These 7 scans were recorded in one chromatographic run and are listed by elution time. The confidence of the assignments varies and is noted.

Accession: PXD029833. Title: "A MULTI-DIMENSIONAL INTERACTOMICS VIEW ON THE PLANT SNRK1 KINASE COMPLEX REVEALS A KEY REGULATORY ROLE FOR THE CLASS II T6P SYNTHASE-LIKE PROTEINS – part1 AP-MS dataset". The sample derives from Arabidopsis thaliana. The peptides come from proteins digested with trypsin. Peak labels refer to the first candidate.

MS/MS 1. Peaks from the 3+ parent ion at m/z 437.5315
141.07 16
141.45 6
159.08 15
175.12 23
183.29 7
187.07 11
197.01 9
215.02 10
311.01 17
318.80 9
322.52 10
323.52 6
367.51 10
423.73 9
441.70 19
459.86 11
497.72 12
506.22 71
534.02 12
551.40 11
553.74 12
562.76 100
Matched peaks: none
Putative peptide: no reliable match

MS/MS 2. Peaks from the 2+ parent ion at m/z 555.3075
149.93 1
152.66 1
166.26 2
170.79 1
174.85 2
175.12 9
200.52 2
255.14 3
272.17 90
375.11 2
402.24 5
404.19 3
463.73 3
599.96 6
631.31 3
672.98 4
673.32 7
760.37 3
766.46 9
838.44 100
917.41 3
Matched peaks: none
Putative peptide: not identified

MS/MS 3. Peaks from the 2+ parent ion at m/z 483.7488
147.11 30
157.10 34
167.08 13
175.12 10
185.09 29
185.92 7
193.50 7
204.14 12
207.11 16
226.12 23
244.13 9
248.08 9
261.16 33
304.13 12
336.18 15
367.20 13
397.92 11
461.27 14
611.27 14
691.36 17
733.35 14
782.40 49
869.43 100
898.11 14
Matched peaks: none
Putative peptide: no confident match

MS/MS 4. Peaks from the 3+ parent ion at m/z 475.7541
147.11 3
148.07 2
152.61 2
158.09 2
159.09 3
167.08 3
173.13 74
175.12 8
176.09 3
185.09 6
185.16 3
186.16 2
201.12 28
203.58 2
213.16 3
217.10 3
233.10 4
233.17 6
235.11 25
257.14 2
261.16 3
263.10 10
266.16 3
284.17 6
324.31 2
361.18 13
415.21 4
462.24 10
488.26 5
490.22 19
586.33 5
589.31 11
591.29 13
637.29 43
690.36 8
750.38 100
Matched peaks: none
Putative peptide: no peptide assigned

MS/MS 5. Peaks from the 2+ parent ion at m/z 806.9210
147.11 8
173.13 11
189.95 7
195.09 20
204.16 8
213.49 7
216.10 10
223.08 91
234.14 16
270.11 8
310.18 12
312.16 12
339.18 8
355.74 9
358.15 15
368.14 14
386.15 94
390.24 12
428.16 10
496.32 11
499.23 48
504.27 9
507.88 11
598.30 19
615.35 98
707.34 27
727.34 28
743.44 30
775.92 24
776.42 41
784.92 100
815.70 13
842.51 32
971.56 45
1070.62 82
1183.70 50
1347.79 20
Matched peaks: none
Putative peptide: no reliable match

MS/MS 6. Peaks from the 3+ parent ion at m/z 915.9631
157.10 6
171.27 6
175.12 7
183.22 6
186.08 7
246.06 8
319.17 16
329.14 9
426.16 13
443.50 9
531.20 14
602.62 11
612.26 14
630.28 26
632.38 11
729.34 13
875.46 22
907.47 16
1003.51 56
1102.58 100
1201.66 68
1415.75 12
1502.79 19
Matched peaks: none
Putative peptide: unknown
Part of the spectrum fits: SPGSSDVVVQNESLLSGR, 2+, precursor 915.96. Ions: 175.12 is y1, 319.17 is y3, 329.14 is b4, 531.20 is b6, 630.28 is b7, 632.38 is y6, 729.34 is b8, 875.46 is y8, 1003.51 is y9, 1102.58 is y10, 1201.66 is y11, 1415.75 is y13, 1502.79 is y14

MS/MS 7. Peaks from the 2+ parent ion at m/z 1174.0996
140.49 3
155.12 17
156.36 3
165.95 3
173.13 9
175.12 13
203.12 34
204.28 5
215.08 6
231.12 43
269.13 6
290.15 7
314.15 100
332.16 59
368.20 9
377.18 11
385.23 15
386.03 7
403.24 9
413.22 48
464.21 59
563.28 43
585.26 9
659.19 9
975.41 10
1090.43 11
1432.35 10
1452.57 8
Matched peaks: none
Putative peptide: no confident match